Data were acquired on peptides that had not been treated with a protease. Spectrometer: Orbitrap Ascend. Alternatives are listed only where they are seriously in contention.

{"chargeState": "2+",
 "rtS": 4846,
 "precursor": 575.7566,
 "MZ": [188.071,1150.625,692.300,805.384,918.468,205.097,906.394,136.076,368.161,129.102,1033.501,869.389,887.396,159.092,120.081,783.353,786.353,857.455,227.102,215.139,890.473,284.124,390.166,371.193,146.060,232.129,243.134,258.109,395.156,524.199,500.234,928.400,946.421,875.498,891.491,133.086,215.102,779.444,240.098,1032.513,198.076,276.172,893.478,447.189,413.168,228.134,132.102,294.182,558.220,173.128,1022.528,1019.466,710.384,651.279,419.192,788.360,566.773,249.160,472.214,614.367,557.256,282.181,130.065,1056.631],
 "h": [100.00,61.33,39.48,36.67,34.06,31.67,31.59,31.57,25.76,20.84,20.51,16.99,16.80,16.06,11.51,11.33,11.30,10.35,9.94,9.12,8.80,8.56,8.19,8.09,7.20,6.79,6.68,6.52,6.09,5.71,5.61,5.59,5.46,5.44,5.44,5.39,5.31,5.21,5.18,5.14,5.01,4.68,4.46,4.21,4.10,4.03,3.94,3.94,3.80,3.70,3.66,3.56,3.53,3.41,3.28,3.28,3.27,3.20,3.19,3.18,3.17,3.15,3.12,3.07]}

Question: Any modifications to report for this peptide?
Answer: The answer is no.

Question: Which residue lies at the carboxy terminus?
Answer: W = tryptophan.

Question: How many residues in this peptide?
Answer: 9 residues.

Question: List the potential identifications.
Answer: IEQEGPEYW (99%)

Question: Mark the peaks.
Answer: 205.097 [y1]; 368.161 [y2]; 651.279 [y5]; 243.134 [b2]; 371.193 [b3]; 500.234 [b4]; 557.256 [b5]; 783.353 [b7]; 946.421 [b8]; 928.400 [b8-H2O]; 215.139 [a2]; 284.124 [int(EGP)]; 390.166 [int(PEY)]; 413.168 [int(EGPE)]; 447.189 [int(GPEY)]; 136.076 [imm(Y)]; 159.092 [imm(W)]
Looks chimeric with: REYQDLLNV, 2+, precursor 575.30. Ions: 232.129 [y2]; 692.300 [b5]; 805.384 [b6]; 918.468 [b7]; 1032.513 [b8]